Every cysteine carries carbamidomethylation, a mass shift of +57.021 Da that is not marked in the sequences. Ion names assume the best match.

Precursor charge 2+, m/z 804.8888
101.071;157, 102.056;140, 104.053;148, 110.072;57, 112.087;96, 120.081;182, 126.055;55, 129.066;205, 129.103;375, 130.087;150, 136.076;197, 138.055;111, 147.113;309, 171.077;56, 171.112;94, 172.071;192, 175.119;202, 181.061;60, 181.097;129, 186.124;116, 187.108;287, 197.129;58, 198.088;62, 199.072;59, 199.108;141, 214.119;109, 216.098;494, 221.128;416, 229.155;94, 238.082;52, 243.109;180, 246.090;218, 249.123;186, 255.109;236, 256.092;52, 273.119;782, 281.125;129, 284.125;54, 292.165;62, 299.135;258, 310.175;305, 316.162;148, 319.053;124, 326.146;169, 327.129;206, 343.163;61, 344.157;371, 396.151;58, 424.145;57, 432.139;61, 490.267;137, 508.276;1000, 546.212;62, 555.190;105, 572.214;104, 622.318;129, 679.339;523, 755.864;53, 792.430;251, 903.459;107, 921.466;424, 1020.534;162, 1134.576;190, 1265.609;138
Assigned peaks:
147.113 → y1
310.175 → y2
508.276 → y4
622.318 → y5
679.339 → y6
792.430 → y7
921.466 → y8
1020.534 → y9
1134.576 → y10
1265.609 → y11
216.098 → b2
273.119 → b3
344.157 → b4
129.103 → y1-H2O
130.087 → y1-NH3
292.165 → y2-H2O
490.267 → y4-H2O
903.459 → y8-H2O
198.088 → b2-H2O
199.072 → b2-NH3
255.109 → b3-H2O
256.092 → b3-NH3
326.146 → b4-H2O
327.129 → b4-NH3
572.214 → b6-NH3
316.162 → a4
101.071 → internal GA-CO
129.066 → internal GA
171.112 → internal IG
172.071 → internal NG
181.097 → internal PT-H2O
186.124 → internal NV-CO
199.108 → internal PT
214.119 → internal NV
243.109 → internal NGA
246.090 → internal MN
343.163 → internal NVE
102.056 → E immonium
104.053 → M immonium
136.076 → Y immonium
First choice: TNGAMNVEIGNPTYK
Assignment confidence: very high, 99%
Next best: n/a
Modifications: none
Formula: C68H109N19O24S
Monoisotopic mass: 1607.7614 Da
Precursor mass error: +1.1 ppm
Backbone bonds with an ion: 12 of 14
From protein: Prolow-density lipoprotein receptor-related protein 1 (LRP1, Q07954)
Organism: Homo sapiens
Observed mass: 1607.763 Da
Order not shown by the fragments: T1-N2, P12-T13

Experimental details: The sample material stems from Homo sapiens. The method of fragmentation was HCD.